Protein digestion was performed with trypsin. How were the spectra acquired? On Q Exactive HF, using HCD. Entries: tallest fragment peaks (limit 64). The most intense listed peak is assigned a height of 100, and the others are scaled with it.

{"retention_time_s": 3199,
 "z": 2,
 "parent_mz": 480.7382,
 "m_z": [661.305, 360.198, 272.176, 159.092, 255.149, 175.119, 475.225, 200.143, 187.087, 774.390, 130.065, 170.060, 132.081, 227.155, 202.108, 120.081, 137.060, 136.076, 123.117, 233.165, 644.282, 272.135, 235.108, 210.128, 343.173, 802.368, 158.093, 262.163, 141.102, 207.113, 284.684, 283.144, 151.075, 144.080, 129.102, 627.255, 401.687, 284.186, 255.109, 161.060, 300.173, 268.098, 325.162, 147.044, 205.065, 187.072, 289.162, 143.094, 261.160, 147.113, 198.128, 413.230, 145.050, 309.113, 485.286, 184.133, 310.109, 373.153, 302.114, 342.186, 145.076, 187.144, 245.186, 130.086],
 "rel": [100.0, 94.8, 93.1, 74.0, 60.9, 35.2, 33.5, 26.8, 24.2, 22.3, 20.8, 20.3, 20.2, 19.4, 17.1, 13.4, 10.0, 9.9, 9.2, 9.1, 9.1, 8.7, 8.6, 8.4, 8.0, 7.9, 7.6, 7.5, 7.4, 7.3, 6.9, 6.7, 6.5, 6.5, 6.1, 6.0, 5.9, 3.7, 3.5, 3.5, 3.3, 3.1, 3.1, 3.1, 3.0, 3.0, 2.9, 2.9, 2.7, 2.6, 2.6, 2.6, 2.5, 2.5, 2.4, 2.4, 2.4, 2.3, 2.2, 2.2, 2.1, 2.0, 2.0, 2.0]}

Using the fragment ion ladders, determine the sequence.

The precursor is at m/z 480.7382, its charge is 2+, and its neutral mass is 959.462 Da.

Start at 19.018 (water plus a proton) and follow the y series from the C-terminus:
y1 175.119: +156.101 = R
y2 289.162: +114.043 = N
y3 360.198: +71.036 = A
y4 475.225: +115.027 = D
y5 661.305: +186.080 = W
y6 774.390: +113.085 = L/I
The whole peptide (MH+) lies 186.08 above the last y ion, matching W

Matched peptide: WIWDANR. Calculated mass: 959.461 Da. Telling L from I takes more than these masses.

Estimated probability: 0.99
Peaks accounted for:
158.09 → y1-NH3
159.09 → immonium W
175.12 → y1
187.07 → internal DA
272.14 → y2-NH3
272.18 → a2
289.16 → y2
300.17 → b2
302.11 → internal WD
342.19 → y3-H2O
343.17 → y3-NH3
360.20 → y3
373.15 → internal WDA
475.23 → y4
644.28 → y5-NH3
661.31 → y5
774.39 → y6